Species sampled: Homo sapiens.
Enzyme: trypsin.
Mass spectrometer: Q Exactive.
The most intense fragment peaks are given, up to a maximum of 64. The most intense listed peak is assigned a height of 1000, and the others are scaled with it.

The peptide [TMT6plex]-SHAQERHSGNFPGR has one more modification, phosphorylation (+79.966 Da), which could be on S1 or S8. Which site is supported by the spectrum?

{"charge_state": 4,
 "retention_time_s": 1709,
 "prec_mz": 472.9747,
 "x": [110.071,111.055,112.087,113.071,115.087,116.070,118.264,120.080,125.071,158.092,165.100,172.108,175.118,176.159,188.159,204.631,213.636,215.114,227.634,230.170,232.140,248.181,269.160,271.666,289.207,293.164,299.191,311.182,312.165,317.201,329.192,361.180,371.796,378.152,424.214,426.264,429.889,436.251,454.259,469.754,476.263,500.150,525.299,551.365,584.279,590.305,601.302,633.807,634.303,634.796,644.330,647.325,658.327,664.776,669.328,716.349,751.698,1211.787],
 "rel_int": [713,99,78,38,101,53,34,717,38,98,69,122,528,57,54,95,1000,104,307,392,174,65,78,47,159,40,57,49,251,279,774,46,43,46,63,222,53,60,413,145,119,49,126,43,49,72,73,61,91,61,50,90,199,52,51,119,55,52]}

The site is S8, and the peptide is written [TMT6plex]-SHAQERHS[Phospho]GNFPGR. b2++ at 227.634, b1 at 317.201 and b2 at 454.259 can be explained by S8 but not by S1.

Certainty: very high
Ions assigned: immonium H (110.071), immonium R-NH3 (112.087), immonium F (120.080), y1-NH3 (158.092), y3++ (165.100), y1 (175.118), y2-NH3 (215.114), b2++ (227.634), cleaved tag (230.170), y2 (232.140), a1 (289.207), y3-H2O (311.182), y3-NH3 (312.165), b1 (317.201), y3 (329.192), a2 (426.264), b2-H2O (436.251), b2 (454.259), b6++ (469.754), y4 (476.263), b3 (525.299), y5 (590.305), b9-H3PO4++ (601.302), y11-H3PO4++ (633.807), y11-H3PO4++ isotope (634.303), y6 (647.325), b10-H3PO4++ (658.327), y12-H3PO4++ (669.328), y7-H3PO4 (716.349)